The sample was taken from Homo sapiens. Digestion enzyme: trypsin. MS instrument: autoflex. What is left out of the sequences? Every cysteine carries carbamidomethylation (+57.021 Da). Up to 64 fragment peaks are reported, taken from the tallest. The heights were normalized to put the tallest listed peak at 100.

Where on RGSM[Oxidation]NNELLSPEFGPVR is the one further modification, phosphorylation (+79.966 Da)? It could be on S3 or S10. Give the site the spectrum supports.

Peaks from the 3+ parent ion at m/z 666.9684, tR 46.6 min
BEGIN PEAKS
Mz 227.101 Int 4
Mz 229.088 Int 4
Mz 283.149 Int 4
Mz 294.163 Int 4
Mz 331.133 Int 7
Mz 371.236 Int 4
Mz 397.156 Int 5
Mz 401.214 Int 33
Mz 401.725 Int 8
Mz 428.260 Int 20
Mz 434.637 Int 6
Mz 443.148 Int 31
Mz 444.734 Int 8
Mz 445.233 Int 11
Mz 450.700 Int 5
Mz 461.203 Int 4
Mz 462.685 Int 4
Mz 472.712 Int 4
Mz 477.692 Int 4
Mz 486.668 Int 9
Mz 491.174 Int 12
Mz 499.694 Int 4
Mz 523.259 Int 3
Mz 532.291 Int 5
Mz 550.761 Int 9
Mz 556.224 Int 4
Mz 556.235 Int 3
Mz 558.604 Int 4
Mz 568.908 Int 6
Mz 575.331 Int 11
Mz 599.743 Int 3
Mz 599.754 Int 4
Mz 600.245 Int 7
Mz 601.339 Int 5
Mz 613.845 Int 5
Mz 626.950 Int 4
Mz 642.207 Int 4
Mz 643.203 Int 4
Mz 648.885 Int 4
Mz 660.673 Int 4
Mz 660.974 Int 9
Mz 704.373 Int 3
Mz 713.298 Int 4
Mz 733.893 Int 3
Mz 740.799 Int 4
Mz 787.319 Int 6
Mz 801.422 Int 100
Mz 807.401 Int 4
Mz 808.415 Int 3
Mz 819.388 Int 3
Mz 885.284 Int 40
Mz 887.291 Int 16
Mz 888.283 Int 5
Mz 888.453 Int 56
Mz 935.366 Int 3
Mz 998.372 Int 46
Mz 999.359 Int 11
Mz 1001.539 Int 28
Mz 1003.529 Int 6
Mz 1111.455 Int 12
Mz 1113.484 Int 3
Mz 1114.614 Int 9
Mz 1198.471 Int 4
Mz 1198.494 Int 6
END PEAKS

The site is S3, and the peptide is written RGS[Phospho]M[Oxidation]NNELLSPEFGPVR. Ion(s) b7 at 885.284, y8 at 888.453 and b8 at 998.372: match for S3, no match for S10.

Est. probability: 99%
Ions assigned: y3 = 371.236, y4 = 428.260, y5 = 575.331, y6 = 704.373, y7 = 801.422, y7++ = 401.214, y8 = 888.453, y8++ = 444.734, y9 = 1001.539, y10 = 1114.614, b5 = 642.207, b7 = 885.284, b7++ = 443.148, b8 = 998.372, b8++ = 499.694, b9 = 1111.455, b9++ = 556.235, b10 = 1198.494, b10++ = 599.754, b3-H3PO4 = 283.149, b7-H3PO4 = 787.319, b7-NH3++ = 434.637, b8-H3PO4++ = 450.700, b8-NH3++ = 491.174, b10-H3PO4++ = 550.761, prec-H2O+++ = 660.974, int. PE = 227.101, int. SPEF = 461.203